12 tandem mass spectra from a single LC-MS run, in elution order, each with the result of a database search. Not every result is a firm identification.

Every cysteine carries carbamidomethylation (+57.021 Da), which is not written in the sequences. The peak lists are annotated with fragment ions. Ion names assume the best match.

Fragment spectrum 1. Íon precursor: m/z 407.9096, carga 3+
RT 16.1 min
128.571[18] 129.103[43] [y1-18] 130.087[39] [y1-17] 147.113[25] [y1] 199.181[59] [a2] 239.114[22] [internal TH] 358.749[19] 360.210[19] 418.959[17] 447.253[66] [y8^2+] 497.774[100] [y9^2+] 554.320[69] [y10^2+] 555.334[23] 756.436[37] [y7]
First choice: ILTHGRPAVEK as its M+1 isotope [very high, 99%]

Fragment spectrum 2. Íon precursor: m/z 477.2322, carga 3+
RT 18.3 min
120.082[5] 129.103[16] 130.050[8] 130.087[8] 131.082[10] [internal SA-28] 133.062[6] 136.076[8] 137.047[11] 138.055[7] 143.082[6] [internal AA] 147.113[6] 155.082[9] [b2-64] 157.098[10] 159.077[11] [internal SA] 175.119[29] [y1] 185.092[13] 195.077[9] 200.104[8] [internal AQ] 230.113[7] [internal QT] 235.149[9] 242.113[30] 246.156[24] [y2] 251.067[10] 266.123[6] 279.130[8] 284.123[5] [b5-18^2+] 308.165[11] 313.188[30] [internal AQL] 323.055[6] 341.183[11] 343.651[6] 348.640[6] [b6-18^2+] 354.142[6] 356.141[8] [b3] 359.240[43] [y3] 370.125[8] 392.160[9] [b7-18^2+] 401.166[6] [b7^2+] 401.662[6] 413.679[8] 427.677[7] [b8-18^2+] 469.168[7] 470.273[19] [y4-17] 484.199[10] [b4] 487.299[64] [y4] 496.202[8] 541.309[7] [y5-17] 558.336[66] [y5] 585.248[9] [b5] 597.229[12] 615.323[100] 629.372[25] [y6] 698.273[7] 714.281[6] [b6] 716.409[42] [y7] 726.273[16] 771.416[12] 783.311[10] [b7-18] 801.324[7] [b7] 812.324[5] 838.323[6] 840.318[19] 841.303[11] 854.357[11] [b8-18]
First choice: AM(ox)HQTESAAQLAR [high, 95%]

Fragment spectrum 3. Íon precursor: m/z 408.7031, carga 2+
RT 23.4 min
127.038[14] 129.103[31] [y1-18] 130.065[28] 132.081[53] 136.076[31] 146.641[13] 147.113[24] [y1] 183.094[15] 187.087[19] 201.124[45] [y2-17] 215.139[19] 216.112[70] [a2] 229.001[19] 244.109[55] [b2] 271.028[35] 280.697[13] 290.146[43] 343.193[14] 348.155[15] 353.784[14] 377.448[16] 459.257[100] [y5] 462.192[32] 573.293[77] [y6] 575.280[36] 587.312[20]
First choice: GWNPGSAK [low, 55%]

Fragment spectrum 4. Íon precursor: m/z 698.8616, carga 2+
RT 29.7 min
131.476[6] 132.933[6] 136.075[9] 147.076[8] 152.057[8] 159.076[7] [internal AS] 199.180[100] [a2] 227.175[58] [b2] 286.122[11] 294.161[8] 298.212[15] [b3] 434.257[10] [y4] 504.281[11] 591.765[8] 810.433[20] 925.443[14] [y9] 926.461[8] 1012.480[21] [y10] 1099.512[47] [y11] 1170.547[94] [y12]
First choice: LLASSDSTSTSSIK [high, 90%]

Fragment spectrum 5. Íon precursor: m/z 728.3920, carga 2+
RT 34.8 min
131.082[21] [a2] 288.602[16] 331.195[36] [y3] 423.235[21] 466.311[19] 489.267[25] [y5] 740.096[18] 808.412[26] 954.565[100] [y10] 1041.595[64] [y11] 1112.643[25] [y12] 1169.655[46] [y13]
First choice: SAQGASPGVVIASPSK [high, 90%]

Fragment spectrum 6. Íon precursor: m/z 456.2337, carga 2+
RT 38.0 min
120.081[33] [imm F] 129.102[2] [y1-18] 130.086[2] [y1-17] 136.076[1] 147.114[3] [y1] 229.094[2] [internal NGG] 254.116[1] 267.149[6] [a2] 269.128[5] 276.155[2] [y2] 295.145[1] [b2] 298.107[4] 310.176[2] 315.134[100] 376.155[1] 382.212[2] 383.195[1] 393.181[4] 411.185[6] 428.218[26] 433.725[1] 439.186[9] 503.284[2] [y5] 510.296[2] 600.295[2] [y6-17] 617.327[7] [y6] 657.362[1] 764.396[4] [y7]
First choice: FFNGGIEK [high, 95%]

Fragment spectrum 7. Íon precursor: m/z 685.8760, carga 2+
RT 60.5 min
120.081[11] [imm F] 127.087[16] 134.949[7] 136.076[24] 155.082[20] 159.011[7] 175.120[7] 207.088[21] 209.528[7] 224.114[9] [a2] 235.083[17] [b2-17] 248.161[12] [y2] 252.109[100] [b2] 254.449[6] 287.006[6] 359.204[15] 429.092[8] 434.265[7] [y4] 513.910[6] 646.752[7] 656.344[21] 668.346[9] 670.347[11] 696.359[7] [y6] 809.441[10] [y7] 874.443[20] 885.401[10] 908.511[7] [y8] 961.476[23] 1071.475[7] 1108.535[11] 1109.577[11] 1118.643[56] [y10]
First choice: HNPLVLFDSVTK as its M+1 isotope [very high, 99%]

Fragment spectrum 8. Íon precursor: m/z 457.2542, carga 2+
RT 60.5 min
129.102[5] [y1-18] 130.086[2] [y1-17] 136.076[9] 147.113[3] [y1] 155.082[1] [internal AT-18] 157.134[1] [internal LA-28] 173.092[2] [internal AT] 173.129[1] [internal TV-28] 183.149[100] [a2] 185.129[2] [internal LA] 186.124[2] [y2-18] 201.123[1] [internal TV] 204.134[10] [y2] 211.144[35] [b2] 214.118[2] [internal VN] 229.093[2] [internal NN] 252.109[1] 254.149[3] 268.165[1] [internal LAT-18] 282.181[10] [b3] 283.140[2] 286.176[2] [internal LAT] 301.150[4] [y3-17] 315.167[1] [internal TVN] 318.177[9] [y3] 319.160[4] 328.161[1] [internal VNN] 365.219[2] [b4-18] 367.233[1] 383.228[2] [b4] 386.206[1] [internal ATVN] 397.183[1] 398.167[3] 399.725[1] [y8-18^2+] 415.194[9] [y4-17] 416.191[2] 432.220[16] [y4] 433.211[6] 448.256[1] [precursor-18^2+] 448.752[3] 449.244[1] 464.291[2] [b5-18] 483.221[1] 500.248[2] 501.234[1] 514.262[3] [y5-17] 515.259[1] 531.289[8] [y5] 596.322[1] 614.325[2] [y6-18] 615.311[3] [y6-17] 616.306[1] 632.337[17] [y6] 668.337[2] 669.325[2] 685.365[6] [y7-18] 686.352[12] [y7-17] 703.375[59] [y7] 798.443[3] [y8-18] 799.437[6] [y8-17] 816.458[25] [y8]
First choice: PLATVNNGK [high, 90%]

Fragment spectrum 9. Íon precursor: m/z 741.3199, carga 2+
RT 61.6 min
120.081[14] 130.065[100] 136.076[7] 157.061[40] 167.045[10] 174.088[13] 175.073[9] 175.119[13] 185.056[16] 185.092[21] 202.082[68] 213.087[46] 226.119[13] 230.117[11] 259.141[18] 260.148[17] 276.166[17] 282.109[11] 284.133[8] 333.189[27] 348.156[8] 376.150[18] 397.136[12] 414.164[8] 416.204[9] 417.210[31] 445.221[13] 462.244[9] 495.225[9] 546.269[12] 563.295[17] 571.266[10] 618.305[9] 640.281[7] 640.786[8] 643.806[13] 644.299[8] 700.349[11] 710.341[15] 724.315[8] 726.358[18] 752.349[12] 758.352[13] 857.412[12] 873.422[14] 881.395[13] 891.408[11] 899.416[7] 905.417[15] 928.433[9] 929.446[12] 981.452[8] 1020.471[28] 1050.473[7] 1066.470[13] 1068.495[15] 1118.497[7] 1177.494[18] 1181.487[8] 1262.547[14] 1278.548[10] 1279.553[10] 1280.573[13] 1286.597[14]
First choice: no reliable match

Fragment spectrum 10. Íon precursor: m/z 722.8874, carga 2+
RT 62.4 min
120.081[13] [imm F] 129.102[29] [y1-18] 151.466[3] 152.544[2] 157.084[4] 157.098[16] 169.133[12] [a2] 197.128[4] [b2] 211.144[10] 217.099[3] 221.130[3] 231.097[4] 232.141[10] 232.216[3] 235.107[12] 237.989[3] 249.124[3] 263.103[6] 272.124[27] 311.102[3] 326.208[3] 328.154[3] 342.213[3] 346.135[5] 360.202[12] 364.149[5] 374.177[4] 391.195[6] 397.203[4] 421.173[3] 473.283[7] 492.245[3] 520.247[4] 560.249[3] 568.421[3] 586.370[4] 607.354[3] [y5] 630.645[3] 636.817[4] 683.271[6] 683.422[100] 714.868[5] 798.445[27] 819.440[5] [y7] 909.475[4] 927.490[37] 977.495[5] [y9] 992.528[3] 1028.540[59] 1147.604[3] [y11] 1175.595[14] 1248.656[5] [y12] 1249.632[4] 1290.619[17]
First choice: PVTGLGTPDFAELK [moderate, 70%]

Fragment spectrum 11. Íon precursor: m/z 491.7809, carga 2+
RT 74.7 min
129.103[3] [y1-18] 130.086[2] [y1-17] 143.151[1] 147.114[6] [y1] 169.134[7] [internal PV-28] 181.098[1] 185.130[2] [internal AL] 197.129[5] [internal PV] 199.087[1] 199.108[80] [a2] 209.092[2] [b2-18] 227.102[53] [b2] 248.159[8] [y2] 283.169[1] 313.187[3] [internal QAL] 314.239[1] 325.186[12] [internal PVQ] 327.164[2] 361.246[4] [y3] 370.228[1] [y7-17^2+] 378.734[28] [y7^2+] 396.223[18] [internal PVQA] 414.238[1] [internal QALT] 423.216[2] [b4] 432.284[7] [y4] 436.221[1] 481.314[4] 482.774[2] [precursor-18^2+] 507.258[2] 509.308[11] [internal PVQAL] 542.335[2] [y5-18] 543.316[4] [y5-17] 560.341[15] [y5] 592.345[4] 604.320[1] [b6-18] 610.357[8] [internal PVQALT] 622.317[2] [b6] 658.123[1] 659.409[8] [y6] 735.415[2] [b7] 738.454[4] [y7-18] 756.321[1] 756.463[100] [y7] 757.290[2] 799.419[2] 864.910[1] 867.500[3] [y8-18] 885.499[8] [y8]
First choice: PEPVQALTK [very high, 99%]

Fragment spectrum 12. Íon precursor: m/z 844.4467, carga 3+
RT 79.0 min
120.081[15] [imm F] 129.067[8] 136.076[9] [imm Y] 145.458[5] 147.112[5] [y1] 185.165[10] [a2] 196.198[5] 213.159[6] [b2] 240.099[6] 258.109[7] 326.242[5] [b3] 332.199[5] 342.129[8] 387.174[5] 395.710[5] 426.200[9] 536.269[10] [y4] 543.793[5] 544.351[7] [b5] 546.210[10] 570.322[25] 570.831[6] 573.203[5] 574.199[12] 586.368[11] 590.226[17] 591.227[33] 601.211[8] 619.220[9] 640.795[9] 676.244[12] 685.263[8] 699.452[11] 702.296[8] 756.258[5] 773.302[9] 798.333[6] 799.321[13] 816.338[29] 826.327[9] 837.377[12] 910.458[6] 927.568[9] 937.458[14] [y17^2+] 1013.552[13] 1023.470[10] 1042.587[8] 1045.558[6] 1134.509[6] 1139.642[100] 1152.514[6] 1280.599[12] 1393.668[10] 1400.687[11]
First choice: VILFALPGAFTPVCSANHVPEYK as its M+1 isotope [moderate, 80%]

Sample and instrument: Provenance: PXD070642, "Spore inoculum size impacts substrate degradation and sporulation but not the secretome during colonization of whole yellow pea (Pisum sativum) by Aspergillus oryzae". Species listed for the study: Lathyrus oleraceus and Aspergillus oryzae RIB40. Recorded for this sample: material: aqueous extract of colonized pea; time: 7 days; medium: whole yellow pea (solid-state fermentation). For digestion, trypsin was used. Data were collected on Orbitrap Exploris 480.